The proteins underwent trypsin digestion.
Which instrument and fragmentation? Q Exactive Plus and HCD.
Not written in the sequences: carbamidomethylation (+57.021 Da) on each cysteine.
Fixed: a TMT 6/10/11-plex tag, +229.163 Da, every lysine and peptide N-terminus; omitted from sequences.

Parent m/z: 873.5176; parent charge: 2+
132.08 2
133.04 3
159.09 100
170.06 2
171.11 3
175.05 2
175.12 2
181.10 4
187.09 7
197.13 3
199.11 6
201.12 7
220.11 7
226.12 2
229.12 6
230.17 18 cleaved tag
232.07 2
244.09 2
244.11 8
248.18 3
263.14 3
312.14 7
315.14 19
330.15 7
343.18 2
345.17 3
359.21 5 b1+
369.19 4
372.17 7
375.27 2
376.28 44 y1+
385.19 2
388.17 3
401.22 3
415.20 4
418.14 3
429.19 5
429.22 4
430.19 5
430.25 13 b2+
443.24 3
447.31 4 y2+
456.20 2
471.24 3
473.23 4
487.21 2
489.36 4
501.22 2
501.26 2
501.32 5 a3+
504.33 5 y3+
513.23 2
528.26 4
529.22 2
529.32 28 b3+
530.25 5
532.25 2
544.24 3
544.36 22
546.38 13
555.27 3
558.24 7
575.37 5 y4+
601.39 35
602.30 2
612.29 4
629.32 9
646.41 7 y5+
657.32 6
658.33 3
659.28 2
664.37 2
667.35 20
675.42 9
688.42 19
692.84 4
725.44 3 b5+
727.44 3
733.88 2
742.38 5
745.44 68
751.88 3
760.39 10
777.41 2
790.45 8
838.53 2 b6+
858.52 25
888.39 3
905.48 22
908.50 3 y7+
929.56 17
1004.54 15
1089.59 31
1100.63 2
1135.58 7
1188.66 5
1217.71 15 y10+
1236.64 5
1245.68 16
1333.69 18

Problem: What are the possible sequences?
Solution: EAVPVIFDAAGAK
Probability correct: 0.99

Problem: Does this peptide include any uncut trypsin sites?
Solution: None were missed.

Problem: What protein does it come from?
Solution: Flavin-dependent thymidylate synthase (thyX, A0A6P1ZKV8), residues 208 to 220.